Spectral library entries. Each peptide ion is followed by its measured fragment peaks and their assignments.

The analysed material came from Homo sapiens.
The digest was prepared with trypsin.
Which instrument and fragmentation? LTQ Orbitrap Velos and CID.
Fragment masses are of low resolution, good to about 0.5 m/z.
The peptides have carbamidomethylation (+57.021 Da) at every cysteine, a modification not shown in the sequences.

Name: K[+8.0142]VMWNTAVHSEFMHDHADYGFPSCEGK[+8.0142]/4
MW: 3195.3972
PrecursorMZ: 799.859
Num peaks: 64
398.09 9
511.14 12
685.31 19 y6
686.22 10 y6 iso1
687.35 10
688.61 10
694.68 23
710.16 7
718.57 10
719.81 7
720.44 11
721.45 9
727.29 11
729.47 8
733.44 8
738.51 8
745.14 10
747.09 7
755.61 7
758.55 7
761.30 7
764.23 29
764.90 100
766.30 11
767.18 10
768.17 7
832.40 8 y7
833.32 15
839.63 7 b7
845.76 9
851.49 9
889.53 30 y8
894.43 9
903.48 8
926.81 7
938.42 9 b8
945.58 19
946.67 7
947.58 7
956.62 7
975.09 7
979.25 7
983.03 7
984.00 12
985.11 12
987.80 21
988.60 11
994.65 14
996.44 18
997.45 10
1006.45 7 b17-H2O++
1021.25 8
1022.17 8
1023.21 8
1024.47 8
1052.39 9 y9
1053.39 8
1059.55 8
1061.56 9 y18++
1090.50 9
1116.59 7
1130.14 9 y19++
1171.78 7
1238.33 8
Assignment confidence: 99%

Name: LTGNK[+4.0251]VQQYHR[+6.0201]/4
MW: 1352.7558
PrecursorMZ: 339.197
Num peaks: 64
142.10 3
152.07 2
169.12 3
177.23 2
178.07 2
187.20 5
211.01 4
215.10 4 b2
231.23 3
241.13 4
247.39 2
249.32 2
250.13 3
251.17 3
265.04 5
266.09 4
278.16 3
279.24 7
281.13 2
282.95 6
293.21 4
294.21 3
295.33 3
296.14 3
297.01 3
303.13 3
304.25 3
307.72 2
309.09 3
313.46 2
360.08 2
361.04 3
369.34 10 y5++
371.58 2
375.10 12 y9-NH3+++
376.22 2
378.97 2
380.72 91 y9+++
382.01 2
382.70 2
388.02 2
388.83 2
397.34 2
398.28 2
402.97 4
406.50 2
407.96 4
408.58 18 y10-H2O+++ or y10-NH3+++
410.62 2
411.90 10
413.15 3
414.34 100 y10+++
415.06 19
417.66 67
418.77 6
419.67 2
423.01 2
481.26 4 y3
485.09 2
541.74 5
542.46 2
570.10 2
571.00 3
609.33 2
Assignment confidence: 99%

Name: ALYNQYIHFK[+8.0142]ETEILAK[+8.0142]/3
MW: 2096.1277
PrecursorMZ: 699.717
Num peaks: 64
485.35 4
542.42 4
590.32 4 b5
606.41 4
616.46 15 y10++
617.56 5
627.03 6
632.57 12 y15-H2O+++
638.34 30 y15+++
648.25 4
650.22 7
655.19 7
656.34 4
662.90 5
663.95 5
664.72 8
668.36 6
670.27 7
672.97 17 y11++
724.23 6
732.34 6
750.66 5
754.50 23 y12++
755.53 4
766.60 5
778.39 4
782.67 4
790.64 5
792.72 4
798.34 5
799.54 4
800.65 4
808.27 4
809.59 16 y13-H2O++
810.45 16
811.50 8
812.72 4
818.35 15 y13++
819.04 13
823.27 4
824.29 4
825.56 4
844.27 4
857.65 4
866.68 13 y14-H2O++ or b7
867.47 5
872.62 4
875.33 33 y14++
876.05 38
879.76 4
880.61 8
887.96 4
911.24 5
913.58 6
947.54 9 y8
948.61 11
956.08 5
957.15 100 y15++
957.96 24
959.07 4
963.29 4
1018.98 5
1094.66 5 y9
1232.69 4
Assignment confidence: 99%

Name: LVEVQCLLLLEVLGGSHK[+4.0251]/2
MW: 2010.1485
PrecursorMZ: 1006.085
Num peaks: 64
385.26 8
387.20 9
489.24 23 y5
498.19 14
602.28 20 y6
603.31 7 y6 iso1
611.28 10
612.26 8
680.24 7
701.40 29 y7
702.35 10 y7 iso1
725.31 7
743.35 13
777.07 13 y14-H2O++
794.37 7
811.40 15
812.43 23 y8-H2O
829.48 12
830.44 76 y8
831.41 29 y8 iso1
835.61 8 y15++
842.40 15 b7
856.46 16
900.12 13 y16++
924.56 12
925.50 10
926.56 7
940.71 7 y17-H2O++
941.65 7
942.60 27
943.50 93 y9
944.48 39 y9 iso1
955.39 30 b8
956.49 7 b8 iso1
969.40 16
970.36 8
973.38 9
1037.50 7
1038.51 20 y10-H2O
1055.54 21
1056.55 100 y10
1057.49 46 y10 iso1
1068.58 26 b9
1069.52 9 b9 iso1
1082.55 8
1098.39 7
1116.73 7
1168.67 14
1169.67 83 y11
1170.66 41 y11 iso1
1182.64 9
1282.71 36 y12
1283.79 22 y12 iso1
1310.67 11 b11
1409.78 10 b12
1441.78 8
1442.72 48 y13
1443.80 40 y13 iso1
1553.75 11 y14-NH3
1554.82 8 y14-NH3 iso1
1570.82 25 y14
1571.79 26 y14 iso1
1669.92 7 y15
1798.95 8 y16
Assignment confidence: 99%